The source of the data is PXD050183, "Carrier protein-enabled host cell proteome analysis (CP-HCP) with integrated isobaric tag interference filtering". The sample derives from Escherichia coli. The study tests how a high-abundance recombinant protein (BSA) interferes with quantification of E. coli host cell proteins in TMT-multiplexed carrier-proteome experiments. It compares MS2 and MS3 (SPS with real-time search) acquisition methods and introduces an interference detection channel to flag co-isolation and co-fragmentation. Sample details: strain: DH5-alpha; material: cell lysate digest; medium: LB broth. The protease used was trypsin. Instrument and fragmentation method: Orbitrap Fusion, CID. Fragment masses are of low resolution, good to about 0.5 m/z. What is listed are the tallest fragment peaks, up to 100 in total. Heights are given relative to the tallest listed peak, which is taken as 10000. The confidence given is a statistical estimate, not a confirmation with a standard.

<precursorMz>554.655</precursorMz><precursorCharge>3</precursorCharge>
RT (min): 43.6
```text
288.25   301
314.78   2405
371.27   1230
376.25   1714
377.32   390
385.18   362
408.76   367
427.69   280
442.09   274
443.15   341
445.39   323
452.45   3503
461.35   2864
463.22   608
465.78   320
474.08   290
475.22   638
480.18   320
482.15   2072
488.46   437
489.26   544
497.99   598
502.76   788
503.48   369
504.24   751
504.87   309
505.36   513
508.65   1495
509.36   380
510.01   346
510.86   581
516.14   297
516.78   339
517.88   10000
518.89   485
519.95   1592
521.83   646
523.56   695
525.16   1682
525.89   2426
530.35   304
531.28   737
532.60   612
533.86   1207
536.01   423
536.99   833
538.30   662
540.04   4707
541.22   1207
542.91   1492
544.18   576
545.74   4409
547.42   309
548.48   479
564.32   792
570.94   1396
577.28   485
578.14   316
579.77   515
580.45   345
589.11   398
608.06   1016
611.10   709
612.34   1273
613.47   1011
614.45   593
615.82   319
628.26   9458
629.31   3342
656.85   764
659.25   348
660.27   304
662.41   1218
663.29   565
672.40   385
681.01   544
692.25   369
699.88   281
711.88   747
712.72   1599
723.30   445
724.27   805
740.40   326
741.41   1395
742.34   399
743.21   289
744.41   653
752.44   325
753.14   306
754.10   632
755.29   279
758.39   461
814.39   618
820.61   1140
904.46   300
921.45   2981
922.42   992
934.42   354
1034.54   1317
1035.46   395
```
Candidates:
1. (+229.16)-IIGTGSYLPEQVR (0.98)
PTMs: a TMT 6/10/11-plex tag on the N-terminus; Monoisotopic mass: 1660.9351 Da; Intensity explained: 41%; Bonds covered: 5 of 12; From protein: Beta-ketoacyl-[acyl-carrier-protein] synthase III (fabH, P0A6R2); Location: 5-17; Measured neutral mass: 1660.943 Da
Peak assignments: 531.28 [y4], 628.26 [y5], 314.78 [y5++], 741.41 [y6], 371.27 [y6++], 904.46 [y7], 525.16 [y9++], 758.39 [b6], 921.45 [b7], 461.35 [b7++], 1034.54 [b8], 517.88 [b8++], 452.45 [b7-H2O++ or y7++], 629.31 [y5 M+1], 742.34 [y6 M+1], 922.42 [b7 M+1], 1035.46 [b8 M+1]